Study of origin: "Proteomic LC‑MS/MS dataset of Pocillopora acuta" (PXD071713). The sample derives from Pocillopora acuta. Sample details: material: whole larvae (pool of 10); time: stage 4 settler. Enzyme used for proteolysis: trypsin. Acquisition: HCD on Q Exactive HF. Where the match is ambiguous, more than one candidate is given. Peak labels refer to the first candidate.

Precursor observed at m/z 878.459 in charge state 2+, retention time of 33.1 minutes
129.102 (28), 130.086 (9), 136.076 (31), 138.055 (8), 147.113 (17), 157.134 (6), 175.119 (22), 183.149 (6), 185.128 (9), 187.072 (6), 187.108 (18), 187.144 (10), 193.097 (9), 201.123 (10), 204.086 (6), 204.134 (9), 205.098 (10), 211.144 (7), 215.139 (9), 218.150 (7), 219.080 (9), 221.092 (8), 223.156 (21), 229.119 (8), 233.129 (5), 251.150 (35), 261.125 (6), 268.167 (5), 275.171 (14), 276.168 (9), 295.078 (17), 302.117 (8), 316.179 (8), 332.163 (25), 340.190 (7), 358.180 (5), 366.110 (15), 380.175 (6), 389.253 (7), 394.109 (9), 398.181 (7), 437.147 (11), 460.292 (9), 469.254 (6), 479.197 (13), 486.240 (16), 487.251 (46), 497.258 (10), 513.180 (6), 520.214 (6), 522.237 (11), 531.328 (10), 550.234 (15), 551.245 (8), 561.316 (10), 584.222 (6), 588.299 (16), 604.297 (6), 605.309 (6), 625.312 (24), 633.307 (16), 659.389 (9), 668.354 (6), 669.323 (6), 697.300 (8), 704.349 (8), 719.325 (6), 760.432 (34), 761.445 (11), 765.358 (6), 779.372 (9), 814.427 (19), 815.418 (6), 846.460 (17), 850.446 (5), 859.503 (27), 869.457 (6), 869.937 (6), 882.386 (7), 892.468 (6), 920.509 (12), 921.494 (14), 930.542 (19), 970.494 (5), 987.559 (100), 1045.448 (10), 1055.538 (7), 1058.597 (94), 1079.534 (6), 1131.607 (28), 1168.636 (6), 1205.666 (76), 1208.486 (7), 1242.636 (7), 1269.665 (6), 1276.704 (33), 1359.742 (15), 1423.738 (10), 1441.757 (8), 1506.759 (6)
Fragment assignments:
y1 +K: 147.113
y2 +G: 204.134
y3 +A: 275.171
y5 +PD: 487.251
y6 +T: 588.299
y11: 1131.607
b2 +HL: 251.150
b3 +M[Oxidation]: 398.181
b4 +V: 497.258
b5 +Q: 625.312
b8 +PLG: 892.468
b9 +Y: 1055.538
b11 +LT: 1269.665
y1-H2O: 129.102
y1-NH3: 130.086
y2-NH3: 187.108
y12-NH3: 1242.636
b3-H2O: 380.175
b5-CH4SO: 561.316
b6-H2O: 704.349
b11-CH4SO: 1205.666
a2: 223.156
prec-CH4SO^2: 846.460
prec-H2O^2: 869.457
prec-NH3^2: 869.937
int PLG: 268.167
imm Y: 136.076
Rank 1: HLM[Oxidation]VQPLGYLTPDAGK
Confidence: 99%
PTMs: oxidation on M3; Monoisotopic mass: 1754.9025 Da; Explained intensity: 34%; Bonds covered: 11 of 15; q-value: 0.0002; Measured neutral mass: 1754.903 Da; Order not fixed by the main ion series: H1-L2, P6-G8, P12-D13